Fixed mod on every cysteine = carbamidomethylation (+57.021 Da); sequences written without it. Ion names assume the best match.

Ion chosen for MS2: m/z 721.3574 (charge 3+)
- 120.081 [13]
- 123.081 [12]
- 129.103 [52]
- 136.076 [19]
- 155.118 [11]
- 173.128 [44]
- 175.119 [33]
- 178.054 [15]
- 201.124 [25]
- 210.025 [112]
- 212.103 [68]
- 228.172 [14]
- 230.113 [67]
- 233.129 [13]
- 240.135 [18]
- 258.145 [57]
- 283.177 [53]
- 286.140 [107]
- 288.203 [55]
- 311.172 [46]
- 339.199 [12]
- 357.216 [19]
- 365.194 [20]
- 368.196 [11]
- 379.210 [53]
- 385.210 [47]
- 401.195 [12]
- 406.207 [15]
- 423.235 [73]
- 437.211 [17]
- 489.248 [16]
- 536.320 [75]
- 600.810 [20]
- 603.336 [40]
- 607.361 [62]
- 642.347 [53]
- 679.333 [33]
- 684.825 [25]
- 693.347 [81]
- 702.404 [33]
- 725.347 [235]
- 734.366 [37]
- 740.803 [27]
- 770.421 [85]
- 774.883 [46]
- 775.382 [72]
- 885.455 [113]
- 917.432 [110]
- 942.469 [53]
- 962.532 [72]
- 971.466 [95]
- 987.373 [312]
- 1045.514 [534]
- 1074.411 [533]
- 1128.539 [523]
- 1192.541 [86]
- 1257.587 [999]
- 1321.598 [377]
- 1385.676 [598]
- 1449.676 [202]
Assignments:
120.081,immonium F
136.076,immonium Y
175.119,y1
212.103,b3-H2O
230.113,b3
240.135,int(TVG-H2O)
258.145,int(TVG)
286.140,int(GDI)
311.172,b4-H2O
357.216,int(VKE)
368.196,b5-H2O
385.210,int(VGDI)
406.207,y3-NH3
423.235,y3
536.320,y4
607.361,y5
693.347,y11-CH4SO²⁺
725.347,y11²⁺
770.421,y6
774.883,y12²⁺
775.382,y12²⁺+i
971.466,y7-NH3
1045.514,y8
1192.541,y9
1257.587,y10-CH4SO
1321.598,y10
1449.676,y11
Possible identities:
1) GATVGDIVKEM[Oxidation]GW[Dioxidation]YALFTR, 90%
PTMs: oxidation on M11 and dioxidation on W13; Chemical formula: C97H148N24O30S; Monoisotopic mass: 2161.0514 Da; Precursor error: -0.5 ppm; Bond coverage: 11 of 18; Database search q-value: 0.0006; Source protein: CR057 protein (CHLRE_03g172300v5, Q84X74); Residues: 293-311; Organism: Chlamydomonas reinhardtii; Measured neutral mass: 2161.050 Da; Order not shown by the fragments: G1-T3, V4-I7, G12-W13, F17-T18

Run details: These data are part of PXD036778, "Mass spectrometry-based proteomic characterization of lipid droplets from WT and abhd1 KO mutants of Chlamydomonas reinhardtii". The sample material stems from Chlamydomonas reinhardtii. Sample details: material: isolated lipid droplets; treatment: nitrogen starvation; genotype: abhd1-2 knockout. Protein digestion was performed with trypsin. The mass spectrometer used for acquisition was Q Exactive HF.